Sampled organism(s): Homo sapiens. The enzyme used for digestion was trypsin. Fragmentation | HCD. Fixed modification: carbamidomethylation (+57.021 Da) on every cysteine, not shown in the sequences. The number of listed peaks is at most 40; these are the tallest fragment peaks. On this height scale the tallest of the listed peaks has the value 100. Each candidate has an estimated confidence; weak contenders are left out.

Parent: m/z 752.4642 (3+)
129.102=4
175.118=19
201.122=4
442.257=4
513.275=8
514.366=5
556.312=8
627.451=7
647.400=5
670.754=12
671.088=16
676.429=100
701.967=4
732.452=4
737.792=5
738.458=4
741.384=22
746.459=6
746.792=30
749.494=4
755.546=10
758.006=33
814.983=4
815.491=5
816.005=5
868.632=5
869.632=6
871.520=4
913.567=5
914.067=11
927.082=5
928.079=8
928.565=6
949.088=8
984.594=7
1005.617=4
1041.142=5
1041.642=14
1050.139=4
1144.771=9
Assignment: LDIAGRDITRYLIKLLLLR
Conf.: 99%
PTMs: none
Elemental formula: C104H183N29O26
Calculated mass: 2254.3889 Da
Explained intensity: 74%
Cleavages seen: 9 of 18
Measured neutral mass: 2254.371 Da
Order not shown by the fragments: L1-D2, I3-D7, I8-R10, Y11-L12
Labelled peaks:
129.102=4 = ?
175.118=19 = y1
201.122=4 = a2
442.257=4 = ?
513.275=8 = ?
514.366=5 = y4
556.312=8 = b10++
627.451=7 = y5
647.400=5 = ?
670.754=12 = ?
671.088=16 = ?
676.429=100 = y17+++
701.967=4 = ?
732.452=4 = ?
737.792=5 = ?
738.458=4 = ?
741.384=22 = b7
746.459=6 = p-H2O+++
746.792=30 = p-NH3+++
749.494=4 = y12-NH3++
755.546=10 = y6
758.006=33 = y12++
814.983=4 = b14++
815.491=5 = b14++ isotope
816.005=5 = ?
868.632=5 = y7
869.632=6 = ?
871.520=4 = b15++
913.567=5 = y15-NH3++
914.067=11 = y15-NH3++ isotope
927.082=5 = ?
928.079=8 = ?
928.565=6 = ?
949.088=8 = y16-NH3++
984.594=7 = b17++
1005.617=4 = y17-NH3++
1041.142=5 = b18++
1041.642=14 = ?
1050.139=4 = ?
1144.771=9 = y9